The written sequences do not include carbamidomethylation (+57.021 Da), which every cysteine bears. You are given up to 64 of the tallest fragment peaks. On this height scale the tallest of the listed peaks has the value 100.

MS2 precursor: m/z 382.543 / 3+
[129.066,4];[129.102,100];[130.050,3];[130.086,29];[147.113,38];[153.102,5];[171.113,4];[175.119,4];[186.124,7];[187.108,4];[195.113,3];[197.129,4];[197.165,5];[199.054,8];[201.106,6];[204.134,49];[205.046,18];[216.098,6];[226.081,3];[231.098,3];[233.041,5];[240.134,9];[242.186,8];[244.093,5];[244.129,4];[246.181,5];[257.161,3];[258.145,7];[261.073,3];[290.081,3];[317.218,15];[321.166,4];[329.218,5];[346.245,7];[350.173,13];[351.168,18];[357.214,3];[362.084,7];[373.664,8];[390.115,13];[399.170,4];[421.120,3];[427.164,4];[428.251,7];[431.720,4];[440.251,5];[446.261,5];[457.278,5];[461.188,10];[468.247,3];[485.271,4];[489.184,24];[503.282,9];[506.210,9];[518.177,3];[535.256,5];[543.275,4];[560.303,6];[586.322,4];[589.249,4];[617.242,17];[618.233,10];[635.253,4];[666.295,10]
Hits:
1) KISQENEIGK | firm, 99%
PTMs: none
Elemental formula: C48H84N14O18
Calculated mass: 1144.6088 Da
Matched intensity: 48%
Backbone bonds with an ion: 8 of 9
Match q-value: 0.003
Protein match: Nibrin (NBN, O60934)
Organism: Homo sapiens
Measured neutral mass: 1144.607 Da
Termini: one end was not made by the enzyme
Residues whose order the peaks leave open: K1-I2
Peak identities:
- 147.113: y(1)
- 204.134: y(2)
- 317.218: y(3)
- 446.261: y(4)
- 560.303: y(5)
- 242.186: b(2)
- 329.218: b(3)
- 457.278: b(4)
- 586.322: b(5)
- 129.102: y(1)-H2O
- 130.086: y(1)-NH3
- 186.124: y(2)-H2O
- 187.108: y(2)-NH3
- 428.251: y(4)-H2O
- 543.275: y(5)-NH3
- 440.251: b(4)-NH3

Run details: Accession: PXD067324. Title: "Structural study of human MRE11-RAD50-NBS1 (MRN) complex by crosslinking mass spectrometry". The sample material stems from Homo sapiens. For digestion, trypsin was used. The measurements were made on Orbitrap Exploris 480. Note that fragments of known charge are reported as if singly charged.